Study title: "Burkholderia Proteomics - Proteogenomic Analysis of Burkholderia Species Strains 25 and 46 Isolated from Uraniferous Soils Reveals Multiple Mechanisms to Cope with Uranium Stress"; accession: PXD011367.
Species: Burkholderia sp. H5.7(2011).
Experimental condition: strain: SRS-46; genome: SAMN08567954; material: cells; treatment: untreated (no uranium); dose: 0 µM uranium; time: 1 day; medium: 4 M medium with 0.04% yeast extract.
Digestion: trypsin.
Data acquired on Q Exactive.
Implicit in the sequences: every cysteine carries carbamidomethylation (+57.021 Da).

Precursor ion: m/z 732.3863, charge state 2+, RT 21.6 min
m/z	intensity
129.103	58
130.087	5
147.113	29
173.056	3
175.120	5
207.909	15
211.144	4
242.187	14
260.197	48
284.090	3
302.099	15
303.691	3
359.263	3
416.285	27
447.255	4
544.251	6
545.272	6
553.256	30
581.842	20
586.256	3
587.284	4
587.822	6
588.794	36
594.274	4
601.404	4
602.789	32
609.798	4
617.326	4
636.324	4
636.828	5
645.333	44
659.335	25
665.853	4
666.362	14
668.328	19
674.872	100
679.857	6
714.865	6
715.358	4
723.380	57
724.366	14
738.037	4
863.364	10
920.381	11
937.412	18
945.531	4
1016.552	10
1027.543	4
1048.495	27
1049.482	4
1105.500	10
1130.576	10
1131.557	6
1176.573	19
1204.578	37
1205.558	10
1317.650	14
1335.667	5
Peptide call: DGEAGRYNGKGVLK
Reliability: 99%
Could also be: none found
Modifications: none
Formula: C62H102N20O21
Monoisotopic mass: 1462.7528 Da
Mass error: +3.6 ppm
Matched intensity: 70%
Bonds covered: 10 of 13
From protein: Enolase (eno, A0AA88Z326)
Location: 53-66
Marked peaks: {"129.103": "y1-H2O", "130.087": "y1-NH3", "147.113": "y1", "173.056": "b2", "242.187": "y2-H2O", "260.197": "y2", "284.090": "b3-H2O", "302.099": "b3", "359.263": "y3", "416.285": "y4", "544.251": "b11-H2O^2", "553.256": "b11^2", "581.842": "y11^2", "586.256": "b6", "594.274": "b12-NH3^2", "601.404": "y6", "602.789": "b12^2", "659.335": "b13^2", "666.362": "y13-NH3^2", "674.872": "y13^2", "723.380": "prec-H2O^2", "863.364": "b8", "920.381": "b9", "1048.495": "b10", "1105.500": "b11", "1176.573": "a12", "1204.578": "b12", "1317.650": "b13"}